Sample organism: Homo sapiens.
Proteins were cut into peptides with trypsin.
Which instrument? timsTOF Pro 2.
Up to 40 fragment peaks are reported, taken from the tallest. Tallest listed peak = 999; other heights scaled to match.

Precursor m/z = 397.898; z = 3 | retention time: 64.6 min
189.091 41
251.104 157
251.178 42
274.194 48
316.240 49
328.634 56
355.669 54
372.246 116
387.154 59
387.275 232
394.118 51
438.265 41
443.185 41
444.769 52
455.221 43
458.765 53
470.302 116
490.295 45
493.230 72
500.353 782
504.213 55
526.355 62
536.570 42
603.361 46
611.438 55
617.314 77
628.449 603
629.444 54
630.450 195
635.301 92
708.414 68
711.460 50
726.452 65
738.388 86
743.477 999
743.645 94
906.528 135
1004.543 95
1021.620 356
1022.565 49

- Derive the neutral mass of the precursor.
  Applying (m/z − 1.00728) × 3 yields 1190.672 Da.

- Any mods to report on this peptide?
  Nope.

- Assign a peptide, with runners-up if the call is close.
  GIDYDKLIVR [99%]

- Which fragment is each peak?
  372.246: y6++, 387.275: y3+, 444.769: y7-H2O++, 500.353: y4+, 628.449: y5+, 726.452: y6-NH3+, 743.477: y6+, 906.528: y7+, 1004.543: y8-NH3+

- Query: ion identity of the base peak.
  That's y6+ at m/z 743.477, in other words the last 6 residues (DKLIVR), charge 1+.

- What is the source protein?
  Tryptophan--tRNA ligase, cytoplasmic (WARS1, P23381), residues 97 to 106.

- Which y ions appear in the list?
  y3, y4, y5, y6 and y7.

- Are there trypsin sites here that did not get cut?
  The sequence shows 1: after K6.